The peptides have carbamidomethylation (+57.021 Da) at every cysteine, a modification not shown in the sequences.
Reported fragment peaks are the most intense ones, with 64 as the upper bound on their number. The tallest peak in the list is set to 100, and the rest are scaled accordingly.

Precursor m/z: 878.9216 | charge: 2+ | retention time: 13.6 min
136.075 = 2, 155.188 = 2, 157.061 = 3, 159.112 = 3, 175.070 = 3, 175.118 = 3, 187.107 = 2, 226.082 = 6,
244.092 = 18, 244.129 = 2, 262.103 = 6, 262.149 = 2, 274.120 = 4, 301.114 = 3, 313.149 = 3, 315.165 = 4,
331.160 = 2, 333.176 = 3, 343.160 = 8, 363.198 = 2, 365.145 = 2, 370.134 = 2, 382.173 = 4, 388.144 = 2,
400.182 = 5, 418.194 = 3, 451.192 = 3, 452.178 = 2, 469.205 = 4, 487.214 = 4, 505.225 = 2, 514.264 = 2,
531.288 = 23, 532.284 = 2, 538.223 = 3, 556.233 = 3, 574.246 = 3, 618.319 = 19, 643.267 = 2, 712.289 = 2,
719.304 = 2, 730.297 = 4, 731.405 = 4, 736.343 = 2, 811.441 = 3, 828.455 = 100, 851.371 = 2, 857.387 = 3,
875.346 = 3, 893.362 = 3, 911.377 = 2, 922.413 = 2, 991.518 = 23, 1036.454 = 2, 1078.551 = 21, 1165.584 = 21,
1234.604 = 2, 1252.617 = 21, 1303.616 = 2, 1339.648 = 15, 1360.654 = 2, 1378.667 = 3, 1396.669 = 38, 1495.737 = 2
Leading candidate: SSSVGSSSSYPISPATSR [99%]
Precursor error: +0.6 ppm
Backbone bonds with an ion: 15 of 17
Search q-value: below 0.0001
From protein: Plectin (PLEC, A0A8P0N4L2)
Location: 4403-4420
Species: Canis lupus
Measured neutral mass: 1755.829 Da
Order not shown by the fragments: P14-A15
Assigned peaks: 828.455 y8 | 1396.669 y14 | 531.288 y5 | 991.518 y9 | 1165.584 y11 | 1078.551 y10 | 1252.617 y12 | 618.319 y6 | 244.092 b3-H2O | 1339.648 y13 | 343.160 b4-H2O | 262.103 b3 | 400.182 b5-H2O | 731.405 y7 | 487.214 b6-H2O | 159.112 internal SV-CO | 1378.667 y14-H2O | 418.194 b5 | 175.118 y1 | 157.061 b2-H2O | 175.070 b2 | 574.246 b7-H2O | 187.107 internal SV | 136.075 Y immonium | 911.377 b10-H2O | 1495.737 y15 | 505.225 b6 | 244.129 internal SVG | 363.198 y3 | 262.149 y2 | 514.264 y5-NH3 | 331.160 internal SSVG | 1234.604 y12-H2O

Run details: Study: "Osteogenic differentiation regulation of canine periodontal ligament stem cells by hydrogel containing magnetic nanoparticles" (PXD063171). The sample was obtained from Canis lupus lupus. Conditions of this sample: material: periodontal ligament stem cells. The protease used was trypsin. Which instrument? Q Exactive.